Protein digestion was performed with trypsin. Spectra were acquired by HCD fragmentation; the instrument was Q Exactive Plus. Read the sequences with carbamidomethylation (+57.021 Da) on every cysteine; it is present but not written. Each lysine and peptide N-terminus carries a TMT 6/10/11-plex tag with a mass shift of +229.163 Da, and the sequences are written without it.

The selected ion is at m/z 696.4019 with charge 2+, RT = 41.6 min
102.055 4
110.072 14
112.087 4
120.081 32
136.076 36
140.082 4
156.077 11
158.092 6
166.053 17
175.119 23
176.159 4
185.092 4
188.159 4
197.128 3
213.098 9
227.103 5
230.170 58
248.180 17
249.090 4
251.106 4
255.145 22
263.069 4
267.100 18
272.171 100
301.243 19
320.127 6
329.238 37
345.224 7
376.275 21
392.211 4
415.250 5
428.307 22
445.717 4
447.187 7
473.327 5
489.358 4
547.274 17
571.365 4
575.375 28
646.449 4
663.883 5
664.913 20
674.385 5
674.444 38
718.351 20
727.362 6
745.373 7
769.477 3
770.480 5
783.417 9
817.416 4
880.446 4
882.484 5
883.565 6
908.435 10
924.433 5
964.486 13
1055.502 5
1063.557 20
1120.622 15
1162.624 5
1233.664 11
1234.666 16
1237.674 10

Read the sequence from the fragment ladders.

The precursor ion at m/z 696.4019 carries charge 2+, so its neutral mass is 1390.789 Da.

Start at 19.018 (water plus a proton) and follow the y series from the C-terminus:
y1 175.119: +156.101 = R
y2 272.171: +97.052 = P
y ion 718.351: +446.180 = residues not identified by this step
y ion 817.416: +99.065 = V
y ion 964.486: +147.070 = F
y ion 1063.557: +99.071 = V
Spacing between the final y ion and MH+: 328.24 = V with the terminal +229.16

The b series goes from the N-terminus, and its starting value is a proton (1.007):
b1 329.238: +328.231 = V with the terminal +229.16
b2 428.307: +99.069 = V
b3 575.375: +147.068 = F
b4 674.444: +99.069 = V
b ion 1120.622: +446.178 = residues not identified by this step
MH+ less water exceeds the last b ion by 253.16, corresponding to perhaps P + R (order unknown)

Together the steps give VVFV[gap 446.178]PR, with each open stretch written as its mass.

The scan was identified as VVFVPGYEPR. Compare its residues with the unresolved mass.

PGYE weighs 446.180, for the gap of 446.178.
Peptide mass: 1390.781 Da (calculated).

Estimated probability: 0.99
Fragment ions:
- y1, 175.119
- y2, 272.171
- y6, 718.351
- y7, 817.416
- y8, 964.486
- y9, 1063.557
- b1, 329.238
- b2, 428.307
- b3, 575.375
- b4, 674.444
- b8, 1120.622
- y1-NH3, 158.092
- y2-NH3, 255.145
- a1, 301.243
- a4, 646.449
- int(VP), 197.128
- int(EP), 227.103
- int(PGYE), 447.187
- imm. E, 102.055
- imm. R-NH3, 112.087
- imm. F, 120.081
- imm. Y, 136.076
- intact tag, 230.170